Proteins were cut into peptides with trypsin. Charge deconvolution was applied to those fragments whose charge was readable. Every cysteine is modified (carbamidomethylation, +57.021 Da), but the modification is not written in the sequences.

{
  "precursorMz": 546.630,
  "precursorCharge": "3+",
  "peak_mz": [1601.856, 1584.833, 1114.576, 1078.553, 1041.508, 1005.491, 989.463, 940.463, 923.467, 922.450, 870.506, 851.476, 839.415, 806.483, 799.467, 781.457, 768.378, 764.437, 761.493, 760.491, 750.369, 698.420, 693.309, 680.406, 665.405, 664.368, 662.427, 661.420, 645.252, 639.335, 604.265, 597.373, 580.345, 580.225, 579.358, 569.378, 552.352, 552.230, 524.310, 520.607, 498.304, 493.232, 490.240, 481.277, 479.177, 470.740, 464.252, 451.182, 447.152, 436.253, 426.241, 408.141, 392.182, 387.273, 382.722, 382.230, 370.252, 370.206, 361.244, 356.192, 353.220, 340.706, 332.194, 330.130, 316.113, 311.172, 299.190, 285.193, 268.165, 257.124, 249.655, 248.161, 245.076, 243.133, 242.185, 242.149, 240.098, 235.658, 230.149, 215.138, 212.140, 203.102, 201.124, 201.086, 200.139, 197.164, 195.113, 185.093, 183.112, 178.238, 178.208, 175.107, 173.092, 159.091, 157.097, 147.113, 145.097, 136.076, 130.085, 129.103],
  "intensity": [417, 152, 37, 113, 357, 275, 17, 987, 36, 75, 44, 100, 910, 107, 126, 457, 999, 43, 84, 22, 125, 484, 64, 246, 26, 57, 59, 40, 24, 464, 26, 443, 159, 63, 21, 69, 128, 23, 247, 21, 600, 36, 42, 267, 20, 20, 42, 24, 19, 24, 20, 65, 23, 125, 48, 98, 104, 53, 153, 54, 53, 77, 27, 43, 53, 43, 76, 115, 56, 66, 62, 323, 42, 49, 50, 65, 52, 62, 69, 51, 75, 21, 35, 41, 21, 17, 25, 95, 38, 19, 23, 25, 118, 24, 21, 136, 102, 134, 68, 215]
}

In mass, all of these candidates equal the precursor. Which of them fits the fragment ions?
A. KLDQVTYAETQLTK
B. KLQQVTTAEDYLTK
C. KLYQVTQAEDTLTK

Choose B, KLQQVTTAEDYLTK. b and y ions matched: 4 for A, 19 for B and 4 for C.

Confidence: high, 99%
Assigned peaks:
y1: 147.113
y2: 248.161
y3: 361.244
y4: 524.310
y5: 639.335
y6: 768.378
y7: 839.415
y8: 940.463
y8^2+: 470.740
y9: 1041.508
b2: 242.185
b4: 498.304
b4^2+: 249.655
b5: 597.373
b5^2+: 299.190
b6: 698.420
b7: 799.467
b8: 870.506
b10: 1114.576
y1-H2O: 129.103
y1-NH3: 130.085
y2-H2O: 230.149
y6-H2O: 750.369
y8-H2O: 922.450
b3-NH3: 353.220
b4-NH3: 481.277
b5-H2O: 579.358
b5-NH3: 580.345
b6-H2O: 680.406
b6-H2O^2+: 340.706
b7-H2O: 781.457
a5: 569.378
internal TA-CO: 145.097
internal TA: 173.092
internal TT-CO: 175.107
internal VT-H2O: 183.112
internal TT-H2O: 185.093
internal AE: 201.086
internal VT: 201.124
internal TT: 203.102
internal LT: 215.138
internal LQ: 242.149
internal ED: 245.076
internal QQ: 257.124
internal AED: 316.113
internal QQV: 356.192
internal DYL: 392.182
internal EDY: 408.141
internal AEDY: 479.177
internal DYLT: 493.232
imm. Y: 136.076